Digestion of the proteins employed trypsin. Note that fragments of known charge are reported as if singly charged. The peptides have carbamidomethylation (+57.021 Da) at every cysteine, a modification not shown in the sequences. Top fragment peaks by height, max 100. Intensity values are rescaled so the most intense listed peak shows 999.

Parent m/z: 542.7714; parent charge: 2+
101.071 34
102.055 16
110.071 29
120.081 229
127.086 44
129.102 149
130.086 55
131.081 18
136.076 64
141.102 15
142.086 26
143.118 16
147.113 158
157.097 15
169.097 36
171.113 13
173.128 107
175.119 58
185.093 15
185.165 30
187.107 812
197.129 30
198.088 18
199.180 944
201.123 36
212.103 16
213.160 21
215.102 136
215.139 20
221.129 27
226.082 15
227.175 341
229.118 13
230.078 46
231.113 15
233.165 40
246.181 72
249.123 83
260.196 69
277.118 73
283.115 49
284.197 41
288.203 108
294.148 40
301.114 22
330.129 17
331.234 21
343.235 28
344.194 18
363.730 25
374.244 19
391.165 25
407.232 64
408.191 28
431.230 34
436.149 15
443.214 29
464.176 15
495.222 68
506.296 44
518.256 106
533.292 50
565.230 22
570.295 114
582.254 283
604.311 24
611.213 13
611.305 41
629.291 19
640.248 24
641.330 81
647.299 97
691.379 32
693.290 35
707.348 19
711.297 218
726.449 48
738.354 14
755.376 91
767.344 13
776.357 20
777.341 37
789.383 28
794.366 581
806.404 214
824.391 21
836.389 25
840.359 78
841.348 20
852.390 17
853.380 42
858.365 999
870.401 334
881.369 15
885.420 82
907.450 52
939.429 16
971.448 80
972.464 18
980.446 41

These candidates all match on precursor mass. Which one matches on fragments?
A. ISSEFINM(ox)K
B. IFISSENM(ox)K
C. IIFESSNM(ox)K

Which one? C, IIFESSNM(ox)K. b and y ions matched in the spectrum: 5 for A, 7 for B and 10 for C.

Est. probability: 99%
Ion assignments:
y7: 858.37
a2: 199.18
y7-CH4SO: 794.37
b2: 227.18
y5: 582.25
immonium F: 120.08
y6: 711.30
y1: 147.11
y1-H2O: 129.10
y5-CH4SO: 518.26
y6-CH4SO: 647.30
y8: 971.45
y7-H2O: 840.36
y2-NH3: 277.12
y4: 495.22
y1-NH3: 130.09
y8-CH4SO: 907.45
y5-NH3 2+: 283.12
y2: 294.15
y6-H2O: 693.29
y3: 408.19
y3-NH3: 391.17
y5-NH3: 565.23
b3: 374.24
y3-CH4SO: 344.19
immonium E: 102.06
int SSNM(ox): 436.15